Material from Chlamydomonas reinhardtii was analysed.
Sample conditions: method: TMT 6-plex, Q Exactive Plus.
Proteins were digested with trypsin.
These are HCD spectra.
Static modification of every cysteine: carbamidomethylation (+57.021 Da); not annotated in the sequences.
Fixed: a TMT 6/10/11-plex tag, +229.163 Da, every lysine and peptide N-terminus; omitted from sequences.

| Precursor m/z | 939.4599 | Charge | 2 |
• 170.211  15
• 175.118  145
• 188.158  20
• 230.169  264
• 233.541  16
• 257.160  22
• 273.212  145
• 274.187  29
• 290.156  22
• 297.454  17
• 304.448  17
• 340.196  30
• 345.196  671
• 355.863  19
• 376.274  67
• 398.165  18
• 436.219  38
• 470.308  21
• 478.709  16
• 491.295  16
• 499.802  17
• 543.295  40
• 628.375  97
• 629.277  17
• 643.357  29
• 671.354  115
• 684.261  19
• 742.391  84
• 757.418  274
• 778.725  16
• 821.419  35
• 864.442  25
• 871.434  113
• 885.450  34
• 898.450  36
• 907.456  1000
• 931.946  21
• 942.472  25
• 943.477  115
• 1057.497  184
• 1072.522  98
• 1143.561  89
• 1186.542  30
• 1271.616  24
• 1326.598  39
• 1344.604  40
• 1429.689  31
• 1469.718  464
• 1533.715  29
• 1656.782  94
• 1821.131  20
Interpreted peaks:
ion	m/z
y1	175.118
y2	274.187
y7	821.419
y14	1533.715
b1	345.196
b3	543.295
b4	671.354
b5	742.391
b6	871.434
b7	942.472
b8	1057.497
b9	1186.542
b11	1344.604
y2-NH3	257.160
y4-CH4SO	470.308
y6-CH4SO	628.375
y7-CH4SO	757.418
y9-CH4SO	943.477
y10-CH4SO	1072.522
y11-CH4SO	1143.561
y12-CH4SO	1271.616
y14-CH4SO	1469.718
b11-H2O	1326.598
a4	643.357
prec-CH4SO++	907.456
whole tag	230.169
Proposed sequence: DPTQAEADEGTIM(ox)VR (0.99)
PTMs: oxidation on M13
Chemical formula: C74[13C]4H129N20[15N]O30S
Mass error: +0.7 ppm
Explained intensity: 84%
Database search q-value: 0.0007
Protein's organism: Chlamydomonas reinhardtii
Measured neutral mass: 1876.905 Da
Order taken from the database: P2-T3, G10-T11, I12-M13